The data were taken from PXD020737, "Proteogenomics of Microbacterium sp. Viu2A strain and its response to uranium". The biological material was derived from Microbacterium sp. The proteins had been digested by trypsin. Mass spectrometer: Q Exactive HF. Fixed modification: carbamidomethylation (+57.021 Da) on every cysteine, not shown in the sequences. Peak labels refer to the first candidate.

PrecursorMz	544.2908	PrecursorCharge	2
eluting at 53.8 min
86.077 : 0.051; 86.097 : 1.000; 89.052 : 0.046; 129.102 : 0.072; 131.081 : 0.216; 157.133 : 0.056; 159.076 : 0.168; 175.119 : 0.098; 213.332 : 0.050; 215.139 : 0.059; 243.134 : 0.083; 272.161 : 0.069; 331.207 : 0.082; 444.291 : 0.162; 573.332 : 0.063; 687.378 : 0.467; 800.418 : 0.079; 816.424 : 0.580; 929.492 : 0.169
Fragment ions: y1 = 175.119 | y3 = 331.207 | y4 = 444.291 | y5 = 573.332 | y6 = 687.378 | y7 = 816.424 | y8 = 929.492 | b2 = 159.076 | b3 = 272.161 | a2 = 131.081 | int. IE-28 = 215.139 | int. IE = 243.134 | immonium L/I = 86.097
Match: SAIENELGVR
Probability: 0.99
Chemical formula: C45H78N14O17
Calculated mass: 1086.5669 Da
Error: +0.1 ppm
Explained intensity: 90%
Cleavages seen: 7 of 9
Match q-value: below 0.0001
Precursor neutral mass: 1086.567 Da
Residues whose order the peaks leave open: S1-A2, G8-V9